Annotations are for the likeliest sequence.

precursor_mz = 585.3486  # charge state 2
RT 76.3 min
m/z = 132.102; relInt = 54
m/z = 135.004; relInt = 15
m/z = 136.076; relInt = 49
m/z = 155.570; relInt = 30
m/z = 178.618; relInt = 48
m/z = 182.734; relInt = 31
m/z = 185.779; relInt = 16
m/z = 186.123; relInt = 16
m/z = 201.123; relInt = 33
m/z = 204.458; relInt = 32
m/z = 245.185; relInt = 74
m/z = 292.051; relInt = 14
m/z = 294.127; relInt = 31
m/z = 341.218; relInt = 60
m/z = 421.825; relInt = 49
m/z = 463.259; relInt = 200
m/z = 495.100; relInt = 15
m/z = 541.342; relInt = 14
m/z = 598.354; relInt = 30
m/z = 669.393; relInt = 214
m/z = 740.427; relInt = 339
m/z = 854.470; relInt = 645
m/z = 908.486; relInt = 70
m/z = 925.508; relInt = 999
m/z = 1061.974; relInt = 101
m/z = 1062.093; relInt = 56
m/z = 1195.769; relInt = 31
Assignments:
ion	m/z
y(1)+	132.102
y(2)+	245.185
b(2)+	186.123
b(6)+	598.354
b(7)+	669.393
b(8)+	740.427
b(9)+	854.470
b(10)+	925.508
b(10)++	463.259
b(10)-NH3+	908.486
Likeliest peptide: KGIELGAANALL
Probability: 0.90
Not ruled out: KGIELGAANAIL (confidence 0.10)
The I/L forms fit the peaks equally well.
Monoisotopic mass: 1168.6816 Da
Intensity explained: 81%
Bond coverage: 7 of 11
Neutral mass: 1168.683 Da

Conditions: Enzyme used for proteolysis: trypsin. Instrument | Q Exactive.